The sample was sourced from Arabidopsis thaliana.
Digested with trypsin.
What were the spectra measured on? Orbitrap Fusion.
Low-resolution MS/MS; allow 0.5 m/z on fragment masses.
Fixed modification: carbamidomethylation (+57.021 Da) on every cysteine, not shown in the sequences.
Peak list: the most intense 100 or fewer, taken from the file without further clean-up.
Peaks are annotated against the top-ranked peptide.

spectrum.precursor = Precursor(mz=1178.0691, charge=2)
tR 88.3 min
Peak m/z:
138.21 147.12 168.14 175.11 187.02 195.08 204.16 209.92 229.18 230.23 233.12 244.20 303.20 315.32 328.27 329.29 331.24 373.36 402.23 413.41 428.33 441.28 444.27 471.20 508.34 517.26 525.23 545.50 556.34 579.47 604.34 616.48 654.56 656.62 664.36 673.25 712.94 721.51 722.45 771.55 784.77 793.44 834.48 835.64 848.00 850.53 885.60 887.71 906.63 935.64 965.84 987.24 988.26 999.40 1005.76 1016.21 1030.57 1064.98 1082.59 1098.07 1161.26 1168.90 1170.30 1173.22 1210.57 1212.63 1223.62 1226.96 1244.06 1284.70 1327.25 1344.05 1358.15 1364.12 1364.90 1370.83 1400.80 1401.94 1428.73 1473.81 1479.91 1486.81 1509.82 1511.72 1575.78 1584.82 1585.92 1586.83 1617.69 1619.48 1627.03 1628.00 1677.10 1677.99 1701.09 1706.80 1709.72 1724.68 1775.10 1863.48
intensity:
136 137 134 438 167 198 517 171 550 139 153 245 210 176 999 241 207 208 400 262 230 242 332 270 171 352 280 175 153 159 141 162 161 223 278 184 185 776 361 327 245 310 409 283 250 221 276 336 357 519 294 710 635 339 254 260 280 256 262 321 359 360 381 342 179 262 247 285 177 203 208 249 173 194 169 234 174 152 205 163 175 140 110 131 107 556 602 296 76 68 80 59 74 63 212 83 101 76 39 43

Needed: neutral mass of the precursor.
It is 2354.124 Da, since (m/z − 1.00728) × 2 gives that value.

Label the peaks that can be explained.
175.11 y1, 229.18 b2, 328.27 b3, 402.23 y3, 413.41 a4, 441.28 b4, 517.26 y4, 656.62 b6, 664.36 y5, 721.51 y6, 722.45 y6 iso1, 771.55 b7, 834.48 y7, 835.64 y7 iso1, 850.53 b8-H2O or y15^2, 935.64 y8, 1082.59 y9, 1168.90 p-H2O^2, 1400.80 y12, 1401.94 y12 iso1, 1584.82 y14, 1585.92 y14 iso1, 1617.69 b15-NH3

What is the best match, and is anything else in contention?
VEVITNDPSGCTFTLGFDNLR
Confidence: secure
Other contenders: none close

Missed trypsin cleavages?
Missed cleavages: none.